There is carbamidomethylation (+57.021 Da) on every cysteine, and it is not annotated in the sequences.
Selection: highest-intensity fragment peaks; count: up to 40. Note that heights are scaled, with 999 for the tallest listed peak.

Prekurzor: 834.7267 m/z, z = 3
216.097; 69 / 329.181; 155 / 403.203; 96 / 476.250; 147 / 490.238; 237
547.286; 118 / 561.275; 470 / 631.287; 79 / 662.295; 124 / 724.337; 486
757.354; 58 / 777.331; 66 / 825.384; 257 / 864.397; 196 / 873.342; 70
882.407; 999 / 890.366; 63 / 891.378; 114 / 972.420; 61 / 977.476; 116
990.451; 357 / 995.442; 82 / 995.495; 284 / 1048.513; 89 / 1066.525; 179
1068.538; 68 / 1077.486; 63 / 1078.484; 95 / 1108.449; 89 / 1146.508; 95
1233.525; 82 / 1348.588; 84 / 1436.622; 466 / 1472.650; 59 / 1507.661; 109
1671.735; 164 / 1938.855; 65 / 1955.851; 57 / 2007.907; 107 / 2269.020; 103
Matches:
* TNIFADDNVSSSNAALGTYASNNR: high
Monoisotopic mass: 2501.1419 Da | Error: +6.5 ppm | Matched intensity: 83% | Cleavages seen: 16 of 23 | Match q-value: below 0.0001 | Source protein: TonB-dependent Receptor Plug Domain (SAMN05444388_10978, A0A1M5S0F2) | Residues: 892-915 | Neutral mass: 2501.158 Da
Peaks accounted for:
216.097; 69 = b2+ / 329.181; 155 = b3+ / 403.203; 96 = y3+ / 476.250; 147 = b4+ / 490.238; 237 = y4+
547.286; 118 = b5+ / 561.275; 470 = y5+ / 631.287; 79 = ? / 662.295; 124 = ? / 724.337; 486 = y6+
757.354; 58 = ? / 777.331; 66 = b7+ / 825.384; 257 = y7+ / 864.397; 196 = y8-H2O+ / 873.342; 70 = ?
882.407; 999 = y8+ / 890.366; 63 = ? / 891.378; 114 = b8+ / 972.420; 61 = ? / 977.476; 116 = y9-H2O+
990.451; 357 = b9+ / 995.442; 82 = ? / 995.495; 284 = y9+ / 1048.513; 89 = y10-H2O+ / 1066.525; 179 = y10+
1068.538; 68 = ? / 1077.486; 63 = b10+ / 1078.484; 95 = y21-H2O++ / 1108.449; 89 = ? / 1146.508; 95 = b11-H2O+
1233.525; 82 = b12-H2O+ / 1348.588; 84 = ? / 1436.622; 466 = b14+ / 1472.650; 59 = ? / 1507.661; 109 = b15+
1671.735; 164 = ? / 1938.855; 65 = y19-NH3+ / 1955.851; 57 = y19+ / 2007.907; 107 = ? / 2269.020; 103 = y22-H2O+

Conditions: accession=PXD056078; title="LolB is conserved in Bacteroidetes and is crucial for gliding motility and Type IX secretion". Sample: Flavobacterium johnsoniae. Enzyme: trypsin. These spectra were measured on timsTOF Pro.